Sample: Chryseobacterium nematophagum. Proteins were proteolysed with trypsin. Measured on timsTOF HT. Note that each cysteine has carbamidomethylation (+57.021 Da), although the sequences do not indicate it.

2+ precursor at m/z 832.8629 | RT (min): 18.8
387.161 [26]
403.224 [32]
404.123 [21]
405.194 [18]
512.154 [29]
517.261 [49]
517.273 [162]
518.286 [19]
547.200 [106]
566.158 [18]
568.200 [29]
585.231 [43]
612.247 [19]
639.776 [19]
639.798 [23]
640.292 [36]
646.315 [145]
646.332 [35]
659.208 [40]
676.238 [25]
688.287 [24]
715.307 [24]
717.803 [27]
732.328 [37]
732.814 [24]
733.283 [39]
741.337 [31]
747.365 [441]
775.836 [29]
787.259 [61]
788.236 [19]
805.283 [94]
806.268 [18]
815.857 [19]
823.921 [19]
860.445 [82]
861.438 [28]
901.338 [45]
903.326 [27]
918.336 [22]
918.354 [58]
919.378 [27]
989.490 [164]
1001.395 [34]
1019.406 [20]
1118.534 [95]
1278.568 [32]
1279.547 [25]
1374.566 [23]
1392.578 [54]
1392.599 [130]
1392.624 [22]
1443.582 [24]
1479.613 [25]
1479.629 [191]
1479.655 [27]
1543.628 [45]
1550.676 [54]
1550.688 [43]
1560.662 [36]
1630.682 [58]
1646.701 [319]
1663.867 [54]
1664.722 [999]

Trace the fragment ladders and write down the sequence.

Taking the precursor at m/z 832.8629 with its charge of 2+, we get a neutral mass of 1663.711 Da.

Series: y; read from: C-terminus; start: water plus a proton (19.018):
y? 403.224: +384.206 = a gap, left open
y? 517.273: +114.049 = N
y? 646.315: +129.042 = E
y? 747.365: +101.050 = T
y? 860.445: +113.080 = L/I
y? 989.490: +129.045 = E
y? 1118.534: +129.044 = E
y? 1278.568: +160.034 = C(+57.02)
y? 1392.599: +114.031 = N
y? 1479.629: +87.030 = S
y? 1550.676: +71.047 = A
Last y -> MH+ (whole peptide): 114.04 = N

b ladder, read from the N-terminal end, beginning with a proton (1.007):
b? 387.161: +386.154 = a gap, left open
b? 547.200: +160.039 = C(+57.02)
b? 676.238: +129.038 = E
b? 805.283: +129.045 = E
b? 918.354: +113.071 = L/I
b? 1019.406: +101.052 = T

What the steps support is NASNCEELTEN<gap 384.206>; they leave the rest open. Each L may be isoleucine.

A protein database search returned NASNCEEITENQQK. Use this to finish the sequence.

QQK weighs 384.212, for the gap of 384.206.
Whole peptide: calculated 1663.711 Da, measured 1663.711.

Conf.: almost certain, 99%
Peak assignments:
ion	m/z
y3 +QQK	403.224
y4 +N	517.273
y5 +E	646.315
y6 +T	747.365
y7 +I	860.445
y8 +E	989.490
y9 +E	1118.534
y10 +C	1278.568
y10(2+)	639.776
y11 +N	1392.599
y12 +S	1479.629
y13 +A	1550.676
y13(2+)	775.836
b4	387.161
b5 +C	547.200
b6 +E	676.238
b7 +E	805.283
b8 +I	918.354
b9 +T	1019.406
y11-NH3(2+)	688.287
b6-NH3	659.208
b7-H2O	787.259
b7-NH3	788.236
b8-NH3	901.338
b9-H2O	1001.395
p	1664.722
internal NCE	404.123